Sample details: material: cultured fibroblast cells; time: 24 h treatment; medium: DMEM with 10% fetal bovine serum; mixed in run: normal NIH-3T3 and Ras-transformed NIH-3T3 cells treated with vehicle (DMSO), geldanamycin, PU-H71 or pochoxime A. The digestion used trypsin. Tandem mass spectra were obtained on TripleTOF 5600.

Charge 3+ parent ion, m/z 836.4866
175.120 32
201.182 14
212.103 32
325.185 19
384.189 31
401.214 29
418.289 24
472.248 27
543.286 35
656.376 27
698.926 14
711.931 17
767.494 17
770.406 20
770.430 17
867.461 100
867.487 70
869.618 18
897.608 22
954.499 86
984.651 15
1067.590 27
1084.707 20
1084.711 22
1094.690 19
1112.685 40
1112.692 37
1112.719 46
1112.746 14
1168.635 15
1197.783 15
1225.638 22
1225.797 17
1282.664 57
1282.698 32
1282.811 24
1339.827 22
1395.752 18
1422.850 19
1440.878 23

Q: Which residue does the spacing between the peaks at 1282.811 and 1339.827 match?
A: The two peaks differ by 57.016; this matches glycine (G), residue mass 57.021.

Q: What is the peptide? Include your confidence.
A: [iTRAQ8plex]-LRPLLSQLGGTLSPNLAAPER, near certain, 99%

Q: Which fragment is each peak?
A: 175.120 (y1), 212.103 (internal PN), 325.185 (internal PNL), 384.189 (y3-NH3), 401.214 (y3), 418.289 (b1), 472.248 (y4), 543.286 (y5), 656.376 (y6), 711.931 (b11-H2O++), 767.494 (b4-NH3), 770.406 (y7), 867.461 (y8), 869.618 (a5), 897.608 (b5), 954.499 (y9), 984.651 (b6), 1067.590 (y10), 1084.711 (a7), 1094.690 (b7-H2O), 1112.719 (b7), 1168.635 (y11), 1225.638 (y12), 1225.797 (b8), 1282.664 (y13), 1282.811 (b9), 1339.827 (b10), 1395.752 (y14), 1422.850 (b11-H2O), 1440.878 (b11)

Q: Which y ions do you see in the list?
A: y1, y3, y4, y5, y6, y7, y8, y9, y10, y11, y12, y13 and y14.

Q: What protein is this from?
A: Rho guanine nucleotide exchange factor 1 (Arhgef1, Q61210), residues 893 to 913.